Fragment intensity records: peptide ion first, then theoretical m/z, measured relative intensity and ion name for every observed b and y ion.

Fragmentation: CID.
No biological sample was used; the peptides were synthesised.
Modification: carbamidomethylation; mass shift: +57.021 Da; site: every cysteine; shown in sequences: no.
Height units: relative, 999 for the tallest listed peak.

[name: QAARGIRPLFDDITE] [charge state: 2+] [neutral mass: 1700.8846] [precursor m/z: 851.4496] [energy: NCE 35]
mz 249.108 abundance 7 assignment y_2
mz 271.140 abundance 3 assignment b_3
mz 362.192 abundance 2 assignment y_3
mz 377.228 abundance 9 assignment b_7++
mz 425.754 abundance 7 assignment b_8++
mz 427.241 abundance 18 assignment b_4
mz 477.219 abundance 5 assignment y_4
mz 482.296 abundance 13 assignment b_9++
mz 484.263 abundance 10 assignment b_5
mz 553.280 abundance 8 assignment y_9++
mz 555.830 abundance 28 assignment b_10++
mz 592.246 abundance 11 assignment y_5
mz 597.347 abundance 19 assignment b_6
mz 609.822 abundance 6 assignment y_10++
mz 613.344 abundance 791 assignment b_11++
mz 638.333 abundance 4 assignment y_11++
mz 670.857 abundance 999 assignment b_12++
mz 716.383 abundance 17 assignment y_12++
mz 727.399 abundance 71 assignment b_13++
mz 739.314 abundance 10 assignment y_6
mz 751.902 abundance 39 assignment y_13++
mz 753.448 abundance 78 assignment b_7
mz 777.923 abundance 155 assignment b_14++
mz 787.420 abundance 70 assignment y_14++
mz 852.399 abundance 1 assignment y_7
mz 949.451 abundance 77 assignment y_8
mz 963.585 abundance 5 assignment b_9
mz 1105.552 abundance 18 assignment y_9
mz 1110.653 abundance 5 assignment b_10
mz 1218.636 abundance 9 assignment y_10
mz 1225.680 abundance 3 assignment b_11
mz 1275.658 abundance 55 assignment y_11
mz 1340.707 abundance 1 assignment b_12
mz 1431.759 abundance 1 assignment y_12
mz 1453.791 abundance 1 assignment b_13
mz 1502.796 abundance 2 assignment y_13

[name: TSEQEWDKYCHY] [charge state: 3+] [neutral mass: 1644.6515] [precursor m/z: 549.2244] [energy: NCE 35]
mz 182.081 abundance 26 assignment y_1
mz 189.087 abundance 90 assignment b_2
mz 240.089 abundance 12 assignment y_3++
mz 318.130 abundance 8 assignment b_3
mz 319.140 abundance 19 assignment y_2
mz 321.621 abundance 8 assignment y_4++
mz 385.668 abundance 71 assignment y_5++
mz 443.182 abundance 57 assignment y_6++
mz 446.188 abundance 9 assignment b_4
mz 479.171 abundance 28 assignment y_3
mz 536.221 abundance 98 assignment y_7++
mz 575.231 abundance 19 assignment b_5
mz 584.251 abundance 9 assignment b_9++
mz 600.743 abundance 119 assignment y_8++
mz 642.234 abundance 36 assignment y_4
mz 664.772 abundance 381 assignment y_9++
mz 729.293 abundance 999 assignment y_10++
mz 732.796 abundance 52 assignment b_11++
mz 761.310 abundance 4 assignment b_6
mz 770.329 abundance 20 assignment y_5
mz 772.809 abundance 552 assignment y_11++
mz 876.337 abundance 11 assignment b_7
mz 885.356 abundance 11 assignment y_6
mz 1004.432 abundance 2 assignment b_8
mz 1071.435 abundance 5 assignment y_7
mz 1167.495 abundance 1 assignment b_9
mz 1200.478 abundance 4 assignment y_8
mz 1327.526 abundance 1 assignment b_10
mz 1328.536 abundance 1 assignment y_9

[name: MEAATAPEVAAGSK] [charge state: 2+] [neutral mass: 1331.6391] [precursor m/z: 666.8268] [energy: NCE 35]
mz 234.145 abundance 5 assignment y_2
mz 261.090 abundance 117 assignment b_2
mz 291.166 abundance 20 assignment y_3
mz 331.179 abundance 1 assignment y_7++
mz 332.127 abundance 145 assignment b_3
mz 362.203 abundance 25 assignment y_4
mz 379.706 abundance 9 assignment y_8++
mz 403.165 abundance 109 assignment b_4
mz 415.224 abundance 22 assignment y_9++
mz 433.241 abundance 45 assignment y_5
mz 465.748 abundance 2 assignment y_10++
mz 501.267 abundance 1 assignment y_11++
mz 504.212 abundance 98 assignment b_5
mz 532.309 abundance 16 assignment y_6
mz 536.785 abundance 20 assignment y_12++
mz 575.249 abundance 330 assignment b_6
mz 601.307 abundance 17 assignment y_13++
mz 661.352 abundance 2 assignment y_7
mz 672.302 abundance 1 assignment b_7
mz 758.404 abundance 999 assignment y_8
mz 801.345 abundance 7 assignment b_8
mz 829.441 abundance 441 assignment y_9
mz 900.413 abundance 16 assignment b_9
mz 930.489 abundance 450 assignment y_10
mz 971.450 abundance 11 assignment b_10
mz 1001.526 abundance 155 assignment y_11
mz 1042.487 abundance 13 assignment b_11
mz 1072.563 abundance 275 assignment y_12
mz 1099.509 abundance 5 assignment b_12
mz 1186.541 abundance 12 assignment b_13
mz 1201.606 abundance 10 assignment y_13

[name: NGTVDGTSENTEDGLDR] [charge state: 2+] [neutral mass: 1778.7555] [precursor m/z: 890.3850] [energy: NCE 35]
mz 273.119 abundance 46 assignment b_3
mz 290.146 abundance 63 assignment y_2
mz 372.188 abundance 48 assignment b_4
mz 403.230 abundance 39 assignment y_3
mz 460.209 abundance 264 assignment y_8++
mz 460.251 abundance 264 assignment y_4
mz 487.215 abundance 165 assignment b_5
mz 544.236 abundance 18 assignment b_6
mz 568.247 abundance 14 assignment y_10++
mz 575.278 abundance 325 assignment y_5
mz 645.284 abundance 87 assignment b_7
mz 647.281 abundance 25 assignment y_12++
mz 704.321 abundance 253 assignment y_6
mz 732.316 abundance 32 assignment b_8
mz 754.329 abundance 287 assignment y_14++
mz 805.369 abundance 504 assignment y_7
mz 833.364 abundance 152 assignment y_16++
mz 861.358 abundance 316 assignment b_9
mz 919.412 abundance 533 assignment y_8
mz 975.401 abundance 66 assignment b_10
mz 1048.454 abundance 359 assignment y_9
mz 1076.449 abundance 60 assignment b_11
mz 1135.486 abundance 999 assignment y_10
mz 1205.492 abundance 103 assignment b_12
mz 1236.534 abundance 193 assignment y_11
mz 1293.555 abundance 743 assignment y_12
mz 1320.519 abundance 168 assignment b_13
mz 1377.540 abundance 15 assignment b_14
mz 1408.582 abundance 886 assignment y_13
mz 1490.624 abundance 86 assignment b_15
mz 1507.651 abundance 206 assignment y_14
mz 1605.651 abundance 106 assignment b_16
mz 1608.698 abundance 9 assignment y_15

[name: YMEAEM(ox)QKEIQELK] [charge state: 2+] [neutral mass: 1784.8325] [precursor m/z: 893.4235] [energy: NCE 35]
mz 260.197 abundance 118 assignment y_2
mz 295.111 abundance 100 assignment b_2
mz 389.239 abundance 173 assignment y_3
mz 424.154 abundance 157 assignment b_3
mz 444.263 abundance 15 assignment y_7++
mz 495.191 abundance 135 assignment b_4
mz 508.293 abundance 15 assignment y_8++
mz 517.298 abundance 352 assignment y_4
mz 581.810 abundance 50 assignment y_9++
mz 624.233 abundance 173 assignment b_5
mz 630.382 abundance 611 assignment y_5
mz 635.278 abundance 44 assignment b_10++
mz 646.332 abundance 96 assignment y_10++
mz 681.850 abundance 783 assignment y_11++
mz 699.307 abundance 217 assignment b_11++
mz 746.372 abundance 999 assignment y_12++
mz 759.425 abundance 639 assignment y_6
mz 763.829 abundance 539 assignment b_12++
mz 771.269 abundance 180 assignment b_6
mz 811.892 abundance 308 assignment y_13++
mz 820.371 abundance 201 assignment b_13++
mz 887.520 abundance 93 assignment y_7
mz 899.327 abundance 106 assignment b_7
mz 1015.578 abundance 295 assignment y_8
mz 1027.422 abundance 232 assignment b_8
mz 1156.465 abundance 461 assignment b_9
mz 1162.614 abundance 559 assignment y_9
mz 1269.549 abundance 692 assignment b_10
mz 1291.656 abundance 280 assignment y_10
mz 1362.693 abundance 248 assignment y_11
mz 1397.608 abundance 301 assignment b_11
mz 1491.736 abundance 126 assignment y_12
mz 1526.650 abundance 648 assignment b_12
mz 1622.776 abundance 28 assignment y_13
mz 1639.734 abundance 223 assignment b_13

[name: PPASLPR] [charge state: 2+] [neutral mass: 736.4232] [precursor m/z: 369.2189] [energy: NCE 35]
mz 175.119 abundance 13 assignment y_1
mz 195.113 abundance 27 assignment b_2
mz 236.648 abundance 1 assignment y_4++
mz 266.150 abundance 15 assignment b_3
mz 272.166 abundance 23 assignment y_5++
mz 272.172 abundance 23 assignment y_2
mz 320.692 abundance 999 assignment y_6++
mz 353.182 abundance 5 assignment b_4
mz 385.256 abundance 13 assignment y_3
mz 466.266 abundance 19 assignment b_5
mz 472.288 abundance 107 assignment y_4
mz 543.325 abundance 172 assignment y_5
mz 563.319 abundance 2 assignment b_6
mz 640.378 abundance 351 assignment y_6

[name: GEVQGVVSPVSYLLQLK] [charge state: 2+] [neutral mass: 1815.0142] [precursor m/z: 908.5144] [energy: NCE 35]
mz 260.197 abundance 5 assignment y_2
mz 286.140 abundance 30 assignment b_3
mz 388.255 abundance 29 assignment y_3
mz 414.198 abundance 24 assignment b_4
mz 471.220 abundance 25 assignment b_5
mz 482.297 abundance 1 assignment y_8++
mz 501.340 abundance 52 assignment y_4
mz 570.288 abundance 174 assignment b_6
mz 574.340 abundance 8 assignment y_10++
mz 614.424 abundance 36 assignment y_5
mz 623.874 abundance 7 assignment y_11++
mz 669.357 abundance 303 assignment b_7
mz 673.408 abundance 3 assignment y_12++
mz 701.919 abundance 4 assignment y_13++
mz 756.389 abundance 219 assignment b_8
mz 777.487 abundance 39 assignment y_6
mz 853.441 abundance 9 assignment b_9
mz 864.519 abundance 86 assignment y_7
mz 880.004 abundance 2 assignment y_16++
mz 952.510 abundance 49 assignment b_10
mz 963.587 abundance 9 assignment y_8
mz 1039.542 abundance 20 assignment b_11
mz 1060.640 abundance 526 assignment y_9
mz 1147.672 abundance 999 assignment y_10
mz 1202.605 abundance 21 assignment b_12
mz 1246.741 abundance 777 assignment y_11
mz 1315.689 abundance 42 assignment b_13
mz 1345.809 abundance 57 assignment y_12
mz 1402.830 abundance 184 assignment y_13
mz 1428.773 abundance 50 assignment b_14
mz 1530.889 abundance 10 assignment y_14
mz 1556.832 abundance 46 assignment b_15
mz 1629.957 abundance 1 assignment y_15
mz 1669.916 abundance 43 assignment b_16

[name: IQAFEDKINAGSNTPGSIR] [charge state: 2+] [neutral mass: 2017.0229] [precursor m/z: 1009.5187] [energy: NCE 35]
mz 313.187 abundance 55 assignment b_3
mz 375.235 abundance 60 assignment y_3
mz 432.257 abundance 111 assignment y_4
mz 444.730 abundance 15 assignment y_9++
mz 460.255 abundance 54 assignment b_4
mz 480.249 abundance 20 assignment y_10++
mz 529.309 abundance 523 assignment y_5
mz 530.277 abundance 184 assignment b_9++
mz 589.298 abundance 80 assignment b_5
mz 594.306 abundance 19 assignment b_11++
mz 630.357 abundance 162 assignment y_6
mz 704.325 abundance 120 assignment b_6
mz 715.373 abundance 38 assignment y_14++
mz 744.400 abundance 145 assignment y_7
mz 745.368 abundance 99 assignment b_14++
mz 779.895 abundance 36 assignment y_15++
mz 793.894 abundance 48 assignment b_15++
mz 822.405 abundance 17 assignment b_16++
mz 831.432 abundance 179 assignment y_8
mz 832.420 abundance 182 assignment b_7
mz 853.429 abundance 150 assignment y_16++
mz 888.453 abundance 715 assignment y_9
mz 945.504 abundance 668 assignment b_8
mz 959.490 abundance 342 assignment y_10
mz 1059.547 abundance 185 assignment b_9
mz 1073.533 abundance 999 assignment y_11
mz 1130.584 abundance 180 assignment b_10
mz 1186.617 abundance 460 assignment y_12
mz 1187.605 abundance 420 assignment b_11
mz 1274.638 abundance 29 assignment b_12
mz 1314.712 abundance 360 assignment y_13
mz 1388.680 abundance 39 assignment b_13
mz 1429.739 abundance 218 assignment y_14
mz 1489.728 abundance 105 assignment b_14
mz 1558.782 abundance 78 assignment y_15
mz 1586.781 abundance 4 assignment b_15
mz 1643.802 abundance 6 assignment b_16
mz 1705.850 abundance 20 assignment y_16
mz 1730.834 abundance 23 assignment b_17
mz 1776.887 abundance 80 assignment y_17
mz 1843.918 abundance 100 assignment b_18

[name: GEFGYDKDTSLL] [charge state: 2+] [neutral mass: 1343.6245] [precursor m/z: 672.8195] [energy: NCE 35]
mz 245.186 abundance 99 assignment y_2
mz 332.218 abundance 23 assignment y_3
mz 334.140 abundance 56 assignment b_3
mz 391.161 abundance 39 assignment b_4
mz 396.211 abundance 3 assignment y_7++
mz 399.177 abundance 27 assignment b_7++
mz 433.266 abundance 21 assignment y_4
mz 477.743 abundance 2 assignment y_8++
mz 507.214 abundance 10 assignment b_9++
mz 548.293 abundance 19 assignment y_5
mz 550.730 abundance 157 assignment b_10++
mz 554.225 abundance 157 assignment b_5
mz 579.787 abundance 602 assignment y_10++
mz 607.272 abundance 999 assignment b_11++
mz 644.309 abundance 30 assignment y_11++
mz 676.388 abundance 7 assignment y_6
mz 791.415 abundance 230 assignment y_7
mz 797.346 abundance 47 assignment b_7
mz 912.373 abundance 54 assignment b_8
mz 954.478 abundance 94 assignment y_8
mz 1011.499 abundance 160 assignment y_9
mz 1013.421 abundance 135 assignment b_9
mz 1100.453 abundance 344 assignment b_10
mz 1158.568 abundance 47 assignment y_10
mz 1213.537 abundance 138 assignment b_11

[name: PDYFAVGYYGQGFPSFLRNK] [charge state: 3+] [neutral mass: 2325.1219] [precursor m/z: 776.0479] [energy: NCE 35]
mz 261.156 abundance 24 assignment y_2
mz 339.208 abundance 6 assignment y_5++
mz 376.150 abundance 103 assignment b_3
mz 417.257 abundance 29 assignment y_3
mz 431.251 abundance 76 assignment y_7++
mz 523.219 abundance 35 assignment b_4
mz 530.341 abundance 36 assignment y_4
mz 533.296 abundance 34 assignment y_9++
mz 594.256 abundance 161 assignment b_5
mz 597.325 abundance 25 assignment y_10++
mz 625.836 abundance 97 assignment y_11++
mz 677.409 abundance 31 assignment y_5
mz 693.324 abundance 219 assignment b_6
mz 707.367 abundance 160 assignment y_12++
mz 750.346 abundance 96 assignment b_7
mz 764.441 abundance 173 assignment y_6
mz 788.899 abundance 70 assignment y_13++
mz 817.410 abundance 999 assignment y_14++
mz 861.494 abundance 220 assignment y_7
mz 866.944 abundance 573 assignment y_15++
mz 902.462 abundance 509 assignment y_16++
mz 913.409 abundance 31 assignment b_8
mz 975.997 abundance 399 assignment y_17++
mz 1008.562 abundance 44 assignment y_8
mz 1033.494 abundance 64 assignment b_18++
mz 1057.528 abundance 503 assignment y_18++
mz 1065.584 abundance 43 assignment y_9
mz 1076.472 abundance 60 assignment b_9
mz 1090.515 abundance 58 assignment b_19++
mz 1133.494 abundance 9 assignment b_10
mz 1193.643 abundance 6 assignment y_10
mz 1250.664 abundance 6 assignment y_11
mz 1261.552 abundance 6 assignment b_11
mz 1318.574 abundance 26 assignment b_12
mz 1413.727 abundance 9 assignment y_12
mz 1465.642 abundance 10 assignment b_13